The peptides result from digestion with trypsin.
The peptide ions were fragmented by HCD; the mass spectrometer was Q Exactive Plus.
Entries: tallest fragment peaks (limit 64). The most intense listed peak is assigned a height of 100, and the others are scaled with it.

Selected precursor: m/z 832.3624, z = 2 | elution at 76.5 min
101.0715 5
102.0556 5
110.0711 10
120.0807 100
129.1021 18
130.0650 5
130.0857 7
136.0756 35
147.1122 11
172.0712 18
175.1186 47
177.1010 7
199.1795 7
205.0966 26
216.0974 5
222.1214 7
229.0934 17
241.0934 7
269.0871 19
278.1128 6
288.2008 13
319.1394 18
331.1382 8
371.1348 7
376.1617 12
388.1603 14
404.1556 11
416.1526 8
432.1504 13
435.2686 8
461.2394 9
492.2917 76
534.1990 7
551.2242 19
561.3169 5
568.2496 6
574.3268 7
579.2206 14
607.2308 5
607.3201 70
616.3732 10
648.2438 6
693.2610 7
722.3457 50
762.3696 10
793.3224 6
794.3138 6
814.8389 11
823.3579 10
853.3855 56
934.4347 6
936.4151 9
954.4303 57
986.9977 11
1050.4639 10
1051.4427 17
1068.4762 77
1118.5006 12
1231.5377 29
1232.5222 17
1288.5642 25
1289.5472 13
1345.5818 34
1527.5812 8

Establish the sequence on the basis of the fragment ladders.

Precursor record: m/z 832.3624 | charge 2+ | neutral mass 1662.710 Da.

The y-ion series, read from the C-terminus, with a start of 19.018 (water plus a proton):
y1 175.1186: +156.1008 = R
y2 288.2008: +113.0822 = L/I
y3 435.2686: +147.0678 = F
y4 492.2917: +57.0231 = G
y5 607.3201: +115.0284 = tentatively D
y6 722.3457: +115.0256 = D
y7 853.3855: +131.0398 = M
y8 954.4303: +101.0448 = T
y9 1068.4762: +114.0459 = N
y10 1231.5377: +163.0615 = Y
y11 1288.5642: +57.0265 = G
y12 1345.5818: +57.0176 = G
Final y -> MH+: 318.14 = an unread stretch

b ions read from the N-terminal end; the starting point is a proton (1.007):
b2 205.0966: +204.0893 = a gap that may be F + G (this step gives no order)
b3 319.1394: +114.0428 = N
b4 376.1617: +57.0223 = G

These singly charged ions give only part of the sequence: [204.0893]NGGYNTMD[115.0284]GFLR. I and L are not distinguished.

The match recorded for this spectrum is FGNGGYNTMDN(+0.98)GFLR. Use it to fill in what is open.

- FG: calculated 204.090, observed 204.0893
- N(+0.98): calculated 115.027, observed 115.0284
Peptide mass: 1662.710 Da (calculated).

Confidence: confident, 99%
Ion assignments: 175.12 = y1+ +R; 288.20 = y2+ +L; 435.27 = y3+ +F; 492.29 = y4+ +G; 607.32 = y5+ +N(+0.98); 722.35 = y6+ +D; 853.39 = y7+ +M; 954.43 = y8+ +T; 1068.48 = y9+ +N; 1231.54 = y10+ +Y; 1288.56 = y11+ +G; 1345.58 = y12+ +G; 205.10 = b2+ +FG; 319.14 = b3+ +N; 376.16 = b4+ +G; 936.42 = y8-H2O+; 1050.46 = y9-H2O+; 1051.44 = y9-NH3+; 416.15 = b5-NH3+; 579.22 = b6-NH3+; 693.26 = b7-NH3+; 793.32 = b8-H2O+; 794.31 = b8-NH3+; 177.10 = a2+; 823.36 = precursor-H2O++; 172.07 = internal GN; 216.10 = internal NT; 229.09 = internal GNG; 278.11 = internal YN; 120.08 = imm F; 136.08 = imm Y